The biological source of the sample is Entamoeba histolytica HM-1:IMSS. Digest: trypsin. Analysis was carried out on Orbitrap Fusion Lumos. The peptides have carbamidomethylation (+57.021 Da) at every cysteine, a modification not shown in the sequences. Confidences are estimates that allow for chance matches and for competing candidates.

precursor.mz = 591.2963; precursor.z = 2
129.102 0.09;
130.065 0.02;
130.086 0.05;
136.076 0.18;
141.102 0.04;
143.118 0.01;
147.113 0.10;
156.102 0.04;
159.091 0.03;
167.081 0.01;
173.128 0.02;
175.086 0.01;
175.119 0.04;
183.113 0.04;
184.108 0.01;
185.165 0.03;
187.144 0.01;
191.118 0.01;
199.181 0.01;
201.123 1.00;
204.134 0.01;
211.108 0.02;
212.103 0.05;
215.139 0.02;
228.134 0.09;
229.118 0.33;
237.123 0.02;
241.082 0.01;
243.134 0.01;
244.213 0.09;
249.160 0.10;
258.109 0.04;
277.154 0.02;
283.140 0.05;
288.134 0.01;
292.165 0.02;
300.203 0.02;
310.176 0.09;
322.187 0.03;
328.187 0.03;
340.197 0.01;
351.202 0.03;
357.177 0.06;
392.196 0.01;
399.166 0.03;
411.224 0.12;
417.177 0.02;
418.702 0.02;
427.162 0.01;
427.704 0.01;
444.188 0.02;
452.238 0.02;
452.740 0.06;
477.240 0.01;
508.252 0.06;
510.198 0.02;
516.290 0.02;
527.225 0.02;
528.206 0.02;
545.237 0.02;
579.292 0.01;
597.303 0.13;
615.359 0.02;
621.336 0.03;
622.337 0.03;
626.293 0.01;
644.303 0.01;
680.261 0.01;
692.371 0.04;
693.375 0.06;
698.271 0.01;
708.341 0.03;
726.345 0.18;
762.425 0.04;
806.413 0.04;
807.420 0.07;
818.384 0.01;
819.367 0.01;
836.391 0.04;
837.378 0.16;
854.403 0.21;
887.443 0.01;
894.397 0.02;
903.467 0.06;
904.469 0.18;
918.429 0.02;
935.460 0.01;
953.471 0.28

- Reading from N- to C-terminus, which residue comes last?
  K, that is, lysine.

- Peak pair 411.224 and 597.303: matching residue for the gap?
  The distance between the peaks is 186.079, which fits the residue mass of tryptophan (W), 186.079.

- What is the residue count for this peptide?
  A total of 9 residues.

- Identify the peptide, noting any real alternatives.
  DIVQEWTYK
Assignment confidence: 99%

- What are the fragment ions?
  m/z 129.10: y1-H2O+
m/z 130.09: y1-NH3+
m/z 136.08: immonium Y
m/z 147.11: y1+
m/z 159.09: immonium W
m/z 201.12: a2+
m/z 211.11: b2-H2O+
m/z 228.13: int. VQ
m/z 229.12: b2+
m/z 258.11: int. QE
m/z 288.13: int. WT
m/z 292.17: y2-H2O+
m/z 310.18: y2+
m/z 328.19: b3+
m/z 357.18: int. VQE
m/z 399.17: int. EWT-H2O
m/z 411.22: y3+
m/z 417.18: int. EWT
m/z 418.70: y6-H2O++
m/z 427.70: y6++
m/z 444.19: int. QEW
m/z 477.24: y7++
m/z 545.24: int. QEWT
m/z 579.29: y4-H2O+
m/z 597.30: y4+
m/z 708.34: y5-H2O+
m/z 726.35: y5+
m/z 836.39: y6-H2O+
m/z 837.38: y6-NH3+
m/z 854.40: y6+
m/z 935.46: y7-H2O+
m/z 953.47: y7+

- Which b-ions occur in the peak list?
  b2 and b3.